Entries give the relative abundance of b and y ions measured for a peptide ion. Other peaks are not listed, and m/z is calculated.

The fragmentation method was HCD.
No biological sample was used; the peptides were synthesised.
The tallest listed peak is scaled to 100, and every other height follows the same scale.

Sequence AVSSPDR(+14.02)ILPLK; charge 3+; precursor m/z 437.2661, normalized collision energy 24
147.113 <3>(y1)  171.113 <8>(b2)
357.250 <4>(y3)  483.311 <6>(y8 2+)
526.827 <5>(y9 2+)  570.343 <100>(y10 2+)
619.877 <5>(y11 2+)  965.614 <1>(y8)

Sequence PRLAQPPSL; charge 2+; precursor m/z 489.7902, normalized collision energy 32
132.102 <5>(y1)  219.134 <4>(y2)
254.161 <3>(b2)  283.674 <13>(b5 2+)
316.187 <17>(y3)  332.200 <16>(b6 2+)
367.245 <2>(b3)  380.727 <2>(b7 2+)
413.239 <50>(y4)  424.243 <1>(b8 2+)
438.282 <9>(b4)  566.341 <100>(b5)
663.394 <3>(b6)  847.478 <6>(b8)

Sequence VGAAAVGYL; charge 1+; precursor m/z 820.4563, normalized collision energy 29
228.134 <6>(b3)  295.165 <6>(y2)
299.171 <11>(b4)  352.187 <6>(y3)
370.208 <100>(b5)  451.255 <25>(y4)
469.277 <69>(b6)  522.292 <12>(y5)
526.298 <25>(b7)  593.329 <3>(y6)
664.366 <3>(y7)  689.362 <40>(b8)

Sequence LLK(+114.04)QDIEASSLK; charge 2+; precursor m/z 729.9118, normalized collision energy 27
147.113 <8>(y1)  227.175 <9>(b2)
260.197 <4>(y2)  347.229 <4>(y3)
434.261 <6>(y4)  469.313 <33>(b3)
505.298 <8>(y5)  597.372 <3>(b4)
616.828 <100>(y10 2+)  634.341 <13>(y6)
673.370 <37>(y11 2+)  712.399 <8>(b5)
747.425 <8>(y7)  825.483 <4>(b6)
862.452 <31>(y8)  990.510 <55>(y9)
1112.595 <2>(b9)  1232.648 <28>(y10)
1312.711 <3>(b11)

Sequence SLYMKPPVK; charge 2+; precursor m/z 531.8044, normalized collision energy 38
147.113 <10>(y1)  201.123 <15>(b2)
246.181 <2>(y2)  343.234 <15>(y3)
364.187 <7>(b3)  431.746 <3>(y7 2+)
440.287 <100>(y4)  568.382 <13>(y5)
699.422 <9>(y6)  720.375 <2>(b6)
862.486 <11>(y7)